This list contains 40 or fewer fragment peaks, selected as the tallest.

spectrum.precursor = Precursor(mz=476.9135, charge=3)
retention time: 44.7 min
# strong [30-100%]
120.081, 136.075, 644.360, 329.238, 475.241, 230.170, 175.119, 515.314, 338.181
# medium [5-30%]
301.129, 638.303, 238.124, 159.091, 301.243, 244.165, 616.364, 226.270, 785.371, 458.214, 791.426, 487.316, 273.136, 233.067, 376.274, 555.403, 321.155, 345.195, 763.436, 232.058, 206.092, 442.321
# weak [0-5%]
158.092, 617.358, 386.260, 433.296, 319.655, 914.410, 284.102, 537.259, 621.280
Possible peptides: {"(+229.16)-VWEFYHYR": "99%"}
Matched intensity: 86% | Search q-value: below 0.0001 | Neutral mass: 1427.719 Da | Order not shown by the fragments: none
Labelled peaks: 120.081 [F immonium], 136.075 [Y immonium], 644.360 [b3], 329.238 [b1], 475.241 [y3], 230.170 [cleaved tag], 175.119 [y1], 515.314 [b2], 338.181 [y2], 301.129 [internal YH], 638.303 [y4], 238.124 [y3++], 159.091 [W immonium], 301.243 [a1], 616.364 [a3], 785.371 [y5], 458.214 [y3-NH3], 791.426 [b4], 273.136 [internal YH-CO], 321.155 [y2-NH3], 763.436 [a4], 158.092 [y1-NH3], 319.655 [y4++], 914.410 [y6], 621.280 [y4-NH3]

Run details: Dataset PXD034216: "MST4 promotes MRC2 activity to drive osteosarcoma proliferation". Material from Homo sapiens was analysed. Sample conditions: strain: SaOS-2; material: osteosarcoma cells; tmt mix: MST4 overexpression and empty vector control, three replicates each. Proteolytic enzyme: trypsin. Instrument: Orbitrap Fusion (fragmentation by HCD).